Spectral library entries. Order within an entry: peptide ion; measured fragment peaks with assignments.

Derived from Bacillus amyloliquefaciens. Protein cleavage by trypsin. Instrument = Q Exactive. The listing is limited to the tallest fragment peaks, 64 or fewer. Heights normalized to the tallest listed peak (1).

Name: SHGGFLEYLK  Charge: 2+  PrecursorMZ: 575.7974
110.071   0.34 <immonium H>
119.328   0.14
120.081   0.23 <immonium F>
129.102   0.23 <y1-H2O>
130.086   0.26 <y1-NH3>
136.075   0.85 <immonium Y>
147.113   0.69 <y1>
149.074   0.14
162.039   0.14
178.282   0.14
195.088   0.18 <internal HG>
208.071   0.19
222.522   0.15
225.098   1.00 <b2>
260.196   0.24 <y2>
532.279   0.26 <y9^2>
599.288   0.15 <b6>
728.328   0.60 <b7>
926.487   0.33 <y8>
Confidence: very strong

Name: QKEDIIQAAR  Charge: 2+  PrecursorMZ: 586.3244
102.056   0.06 <immonium E>
104.053   0.05
109.264   0.04
110.072   0.10
112.087   0.06 <immonium R-NH3>
129.102   0.77
130.086   0.08
136.075   0.08
143.081   0.05 <internal AA>
159.077   0.10
165.848   0.05
175.090   0.09
175.119   0.21 <y1>
182.081   0.17
187.070   0.08
195.113   0.05
201.086   0.08
203.085   0.25
222.124   0.10
227.102   0.17
239.150   0.60 <b2-H2O>
240.134   0.47 <b2-NH3>
244.100   0.05
244.165   0.05
272.126   0.06
317.193   0.10 <y3>
332.127   0.09
334.125   0.05
343.328   0.05
351.163   0.07
369.177   0.10 <b3-NH3>
374.153   0.37
386.204   0.05 <b3>
401.163   0.05
445.251   0.41 <y4>
483.218   0.09 <b4-H2O>
484.204   0.23 <b4-NH3>
558.334   0.80 <y5>
568.243   0.29
569.288   0.08
577.319   0.78 <p-H2O^2>
597.285   0.06 <b5-NH3>
630.344   0.06
656.328   0.10
663.568   0.06
671.416   0.47 <y6>
745.374   0.06
786.443   0.59 <y7>
897.480   0.07 <y8-H2O>
915.332   0.06
915.491   1.00 <y8>
1126.847   0.05
Confidence: very strong

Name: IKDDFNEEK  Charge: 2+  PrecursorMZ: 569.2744
101.108   0.01 <immonium K>
102.055   0.03 <immonium E>
110.071   0.03
120.081   0.13 <immonium F>
122.071   0.01
129.063   0.02
129.102   1.00 <y1-H2O>
129.146   0.01
130.086   0.06 <y1-NH3>
136.076   0.06
147.113   0.10 <y1>
156.077   0.02
175.119   0.02
176.107   0.05
197.165   0.02
199.180   0.04
221.128   0.06
225.160   0.02 <b2-NH3>
226.119   0.01
231.112   0.02
235.109   0.02
240.135   0.02
242.186   0.04 <b2>
244.092   0.04 <internal NE>
244.130   0.02 <internal KD>
249.123   0.02
258.145   0.08 <y2-H2O>
262.118   0.01 <internal FN>
272.125   0.01
276.155   0.09 <y2>
288.204   0.02
289.205   0.02
357.213   0.02 <b3>
360.194   0.02
373.137   0.01 <internal NEE>
378.130   0.02 <internal DDF>
387.188   0.04 <y3-H2O>
391.159   0.02 <internal FNE>
405.199   0.03 <y3>
472.242   0.01 <b4>
492.167   0.02
502.214   0.02 <y4-NH3>
504.220   0.07 <y8-NH3^2>
512.732   0.23 <y8^2>
516.351   0.02
519.241   0.05 <y4>
561.765   0.01
621.213   0.05
631.378   0.02
666.308   0.11 <y5>
693.309   0.02
702.412   0.02
732.283   0.02
749.308   0.03
781.336   0.10 <y6>
803.457   0.02
861.332   0.01
878.351   0.04 <y7-H2O>
890.494   0.07
896.363   0.55 <y7>
913.386   0.05
990.467   0.02
1007.440   0.02 <y8-NH3>
1024.458   0.13 <y8>
Confidence: very strong

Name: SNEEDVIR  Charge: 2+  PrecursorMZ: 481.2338
102.055   0.07 <immonium E>
110.072   0.19
115.051   0.40
115.087   0.36
120.082   0.11
129.066   0.04
129.103   0.05
136.076   0.05
143.082   0.26
153.067   0.04
157.061   0.37
158.092   0.07 <y1-NH3>
167.045   0.04
170.092   0.13
174.087   0.12 <a2>
175.119   0.83 <y1>
180.077   0.04
185.056   0.42 <b2-NH3>
197.103   0.14
198.087   0.05
200.103   0.37
201.124   0.15
202.083   0.45 <b2>
208.071   0.04
216.098   0.05
218.096   0.06
225.099   0.35
245.078   0.04 <internal ED>
269.124   0.05
271.177   0.15 <y2-NH3>
286.102   0.05
288.203   0.42 <y2>
296.088   0.07
297.156   0.04
312.166   0.04
314.099   0.17 <b3-NH3>
331.125   0.04 <b3>
356.108   0.05
368.195   0.11
379.124   0.05
387.272   0.53 <y3>
390.210   0.31
397.135   0.06
415.144   0.07
425.129   0.04
502.230   0.05
502.299   1.00 <y4>
600.347   0.06
602.360   0.19
613.327   0.12 <y5-H2O>
628.365   0.04
631.341   0.63 <y5>
650.311   0.07
689.394   0.44
714.398   0.22
715.390   0.06
724.366   0.06
737.342   0.43
742.372   0.17 <y6-H2O>
760.384   0.84 <y6>
817.453   0.33
839.383   0.06
856.415   0.05 <y7-H2O>
857.402   0.11 <y7-NH3>
Confidence: very strong

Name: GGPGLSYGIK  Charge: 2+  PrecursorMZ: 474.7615
100.113   0.17
120.081   0.32
129.103   0.34 <y1-H2O>
131.119   0.21
147.113   0.30 <y1>
173.129   0.20
225.597   0.23
260.198   0.33 <y2>
317.218   0.24 <y3>
417.742   0.41 <y8^2>
480.280   0.21 <y4>
567.308   0.28 <y5>
663.729   0.23
737.419   1.00 <y7>
763.851   0.22
Confidence: very strong